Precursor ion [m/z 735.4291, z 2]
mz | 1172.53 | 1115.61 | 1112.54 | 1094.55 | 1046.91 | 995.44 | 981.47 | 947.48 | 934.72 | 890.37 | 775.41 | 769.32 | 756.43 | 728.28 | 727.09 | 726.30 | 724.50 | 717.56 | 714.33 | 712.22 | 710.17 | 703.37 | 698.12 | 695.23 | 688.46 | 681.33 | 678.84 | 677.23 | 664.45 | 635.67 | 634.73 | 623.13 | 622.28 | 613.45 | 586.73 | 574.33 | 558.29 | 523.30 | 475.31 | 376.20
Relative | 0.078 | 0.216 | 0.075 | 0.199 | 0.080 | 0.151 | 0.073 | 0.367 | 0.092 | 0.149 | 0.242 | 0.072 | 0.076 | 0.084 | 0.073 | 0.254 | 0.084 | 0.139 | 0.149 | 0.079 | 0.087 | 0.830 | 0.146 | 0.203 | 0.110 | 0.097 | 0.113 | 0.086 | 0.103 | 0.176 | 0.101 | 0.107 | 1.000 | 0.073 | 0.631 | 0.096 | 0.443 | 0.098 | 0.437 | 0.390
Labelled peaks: y1 376.20; y2 475.31; y3 574.33; y4 688.46; y5 775.41; y6 890.37; y7 947.48; y9 1115.61; y9 2+ 558.29; y10 1172.53; y10 2+ 586.73; y11 2+ 622.28; y12 2+ 678.84; b6 523.30; b8 695.23; b11 995.44; b12 1094.55; y11-H2O 2+ 613.45; b8-H2O 677.23; parent-H2O 2+ 726.30
Proposed peptides:
1. ILAGPAGDSNVVK[+229.1629] - 99%
Modifications: a TMT 6/10/11-plex tag on K13
Elemental formula: C62[13C]4H113N16[15N]O20
Calculated mass: 1468.8452 Da
Error: -1.1 ppm
Intensity explained: 66%
Cleavages seen: 11 of 12
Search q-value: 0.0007
Protein's organism: Homo sapiens
Precursor neutral mass: 1468.844 Da
Residues the ladder does not order: P5-A6

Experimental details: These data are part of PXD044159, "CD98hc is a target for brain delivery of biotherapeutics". Sample organism: Homo sapiens. Brain capillaries lysed in DDM buffer, sonicated, reduced/alkylated, TCA-precipitated, LysC/trypsin digested, TMT 10-plex labelled, pooled, high-pH reversed-phase fractionated into 8 fractions; LC-MS2/MS3 on Orbitrap Fusion. Cleavage enzyme: trypsin. Acquired on Orbitrap Fusion with CID. Fragments were measured at unit resolution, so match them within 0.5 m/z.